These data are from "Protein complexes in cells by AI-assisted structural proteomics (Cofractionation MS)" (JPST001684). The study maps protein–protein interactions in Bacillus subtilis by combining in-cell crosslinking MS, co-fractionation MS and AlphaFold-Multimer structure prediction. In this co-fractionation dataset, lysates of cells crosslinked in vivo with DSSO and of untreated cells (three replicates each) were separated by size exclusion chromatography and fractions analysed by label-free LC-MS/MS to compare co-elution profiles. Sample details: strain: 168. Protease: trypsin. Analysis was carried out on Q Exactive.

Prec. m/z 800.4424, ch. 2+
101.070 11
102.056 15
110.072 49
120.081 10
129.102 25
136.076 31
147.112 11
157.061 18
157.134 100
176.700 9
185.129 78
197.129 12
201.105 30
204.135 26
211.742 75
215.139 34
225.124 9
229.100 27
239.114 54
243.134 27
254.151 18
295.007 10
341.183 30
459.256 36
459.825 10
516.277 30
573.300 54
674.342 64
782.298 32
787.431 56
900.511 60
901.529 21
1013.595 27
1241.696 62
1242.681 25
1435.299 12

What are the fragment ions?
147.112 -> y1+ +K, 204.135 -> y2+ +G, 459.256 -> y5+ +PGT, 516.277 -> y6+ +G, 573.300 -> y7+ +G, 674.342 -> y8+ +T, 787.431 -> y9+ +L, 900.511 -> y10+ +L, 1013.595 -> y11+ +L, 1241.696 -> y13+ +PM, 185.129 -> b2+ +AL, 129.102 -> y1-H2O+, 254.151 -> b3-H2O+, 341.183 -> b4-H2O+, 157.134 -> a2+, 197.129 -> int LT-H2O, 201.105 -> int PM-CO, 215.139 -> int LT, 229.100 -> int PM

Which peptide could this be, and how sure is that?
* ALSSPMLLLTGGPGTGK	0.99

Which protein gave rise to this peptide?
ATP-dependent RecD2 DNA helicase (recD2, O34481), residues 357 to 373.